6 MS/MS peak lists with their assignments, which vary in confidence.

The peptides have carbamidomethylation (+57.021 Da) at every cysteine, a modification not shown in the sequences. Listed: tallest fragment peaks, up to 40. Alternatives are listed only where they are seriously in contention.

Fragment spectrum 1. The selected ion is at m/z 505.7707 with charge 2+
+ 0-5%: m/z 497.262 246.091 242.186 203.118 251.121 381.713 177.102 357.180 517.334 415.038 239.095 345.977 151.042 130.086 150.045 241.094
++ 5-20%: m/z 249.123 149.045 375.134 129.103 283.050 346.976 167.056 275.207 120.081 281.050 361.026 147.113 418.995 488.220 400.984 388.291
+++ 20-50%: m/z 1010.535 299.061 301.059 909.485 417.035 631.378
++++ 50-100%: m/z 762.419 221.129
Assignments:
120.08,immonium F
129.10,y_1-18
130.09,y_1-17
147.11,y_1
221.13,a_2
242.19,internal LK
246.09,internal MN
249.12,b_2
275.21,y_2
357.18,internal NEL
375.13,internal MNE
381.71,y_6^2+
388.29,y_3
488.22,internal MNEL
497.26,p-17^2+
517.33,y_4
631.38,y_5
762.42,y_6
909.49,y_7
1010.54,p
Likeliest peptide: TFMNELKK (0.99)
Chemical formula: C45H75N11O13S | Theoretical neutral mass: 1009.5267 Da | Precursor error: +0.2 ppm | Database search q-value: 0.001

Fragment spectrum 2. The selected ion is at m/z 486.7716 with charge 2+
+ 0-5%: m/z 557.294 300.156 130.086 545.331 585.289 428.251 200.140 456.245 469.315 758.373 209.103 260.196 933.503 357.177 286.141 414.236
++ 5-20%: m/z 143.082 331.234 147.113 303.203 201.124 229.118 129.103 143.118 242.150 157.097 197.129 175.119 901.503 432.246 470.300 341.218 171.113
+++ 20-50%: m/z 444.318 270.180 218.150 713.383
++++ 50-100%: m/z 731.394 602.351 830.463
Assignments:
129.10,y_1-18
130.09,y_1-17
143.08,b_2
143.12,internal AV-28
147.11,y_1
157.10,internal GV
171.11,internal AV
201.12,internal VE-28
229.12,internal VE
242.15,b_3
286.14,internal VEG
300.16,internal AVE
303.20,y_3
357.18,internal AVEG
414.24,y_4-18
432.25,y_4
545.33,y_5
602.35,y_6
713.38,y_7-18
731.39,y_7
830.46,y_8
901.50,y_9
Likeliest peptide: AAVEGLEGVK (0.99)
Chemical formula: C42H73N11O15 | Theoretical neutral mass: 971.5288 Da | Precursor error: -0.1 ppm | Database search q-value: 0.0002

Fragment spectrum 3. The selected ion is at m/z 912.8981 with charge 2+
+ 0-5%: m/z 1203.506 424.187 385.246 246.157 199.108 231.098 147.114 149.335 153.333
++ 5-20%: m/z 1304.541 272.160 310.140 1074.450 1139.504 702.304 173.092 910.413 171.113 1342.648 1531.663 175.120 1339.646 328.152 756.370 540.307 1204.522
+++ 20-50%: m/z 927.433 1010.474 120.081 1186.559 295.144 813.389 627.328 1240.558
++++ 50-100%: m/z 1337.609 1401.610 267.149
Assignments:
120.08,immonium F
171.11,internal PT-28
175.12,y_1
199.11,internal PT
231.10,internal TE
246.16,y_2
267.15,a_2
295.14,b_2
310.14,internal EPT-18
328.15,internal EPT
424.19,b_3
627.33,y_5
756.37,y_6
813.39,y_7
910.41,y_8-17
927.43,y_8
1010.47,y_9-64
1203.51,y_10
1240.56,y_11-64
1304.54,y_11
1337.61,y_12-64
1401.61,y_12
Likeliest peptide: FFEPTEM(+15.99)NGESFFAR (0.99)
Chemical formula: C83H113N19O26S | Theoretical neutral mass: 1823.7825 Da | Precursor error: -0.5 ppm | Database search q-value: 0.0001

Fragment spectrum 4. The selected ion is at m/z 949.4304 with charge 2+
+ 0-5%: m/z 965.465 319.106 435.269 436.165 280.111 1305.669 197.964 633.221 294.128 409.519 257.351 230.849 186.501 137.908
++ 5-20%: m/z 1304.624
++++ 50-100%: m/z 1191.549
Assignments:
319.11,b_3
435.27,y_3
436.17,internal CFQ
965.47,y_8
1191.55,y_10
1304.62,y_11
Likeliest peptide: ASCFQIPEGCPSEIFR (0.90)
Chemical formula: C82H124N22O26S2 | Theoretical neutral mass: 1896.8499 Da | Precursor error: -1.9 ppm | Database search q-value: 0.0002

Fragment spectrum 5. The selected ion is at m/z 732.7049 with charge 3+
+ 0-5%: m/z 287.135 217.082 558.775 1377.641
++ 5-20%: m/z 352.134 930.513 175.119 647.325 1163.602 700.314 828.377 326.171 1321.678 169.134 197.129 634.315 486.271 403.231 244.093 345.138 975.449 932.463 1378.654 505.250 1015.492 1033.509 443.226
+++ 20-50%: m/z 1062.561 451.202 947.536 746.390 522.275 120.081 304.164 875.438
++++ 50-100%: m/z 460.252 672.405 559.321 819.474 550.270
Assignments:
120.08,immonium F
169.13,internal VP-28
175.12,y_1
197.13,internal VP
217.08,internal TD
244.09,internal DQ
287.14,y_2-17
304.16,b_3
326.17,internal PVE
352.13,internal GFM(+15.99)
403.23,y_3
443.23,y_4-17
451.20,b_4
460.25,y_4
486.27,b_5-64
522.28,a_5
550.27,b_5
559.32,y_5
647.33,b_6
672.41,y_6
746.39,b_7
819.47,y_7
875.44,b_8
930.51,y_8-17
932.46,b_9
947.54,y_8
1015.49,b_10-18
1033.51,b_10
1062.56,y_9
1163.60,y_10
1321.68,y_12
1377.64,b_13
1378.65,b_13 13C
Likeliest peptide: VGFM(+15.99)VPVEGTTDQFLVGVER (0.99)
Chemical formula: C98H154N24O31S | Theoretical neutral mass: 2195.0933 Da | Precursor error: -0.2 ppm | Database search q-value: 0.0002

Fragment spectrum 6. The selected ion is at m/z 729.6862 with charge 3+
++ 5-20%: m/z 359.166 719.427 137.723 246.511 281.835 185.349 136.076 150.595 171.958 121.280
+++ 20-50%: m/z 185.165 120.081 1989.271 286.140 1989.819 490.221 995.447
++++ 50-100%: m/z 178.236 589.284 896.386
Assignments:
120.08,immonium F
136.08,immonium Y
185.17,a_2
286.14,y_5-18^2+
589.28,y_5
896.39,y_7
995.45,y_8
Likeliest peptide: VLYAGAGTTGMGLVCFPDETK (0.60)

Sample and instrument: The study's record names Spodoptera frugiperda and Trichoplusia ni. Digestion of the proteins employed trypsin. Where isotope peaks gave a fragment's charge, it was converted to its singly charged m/z.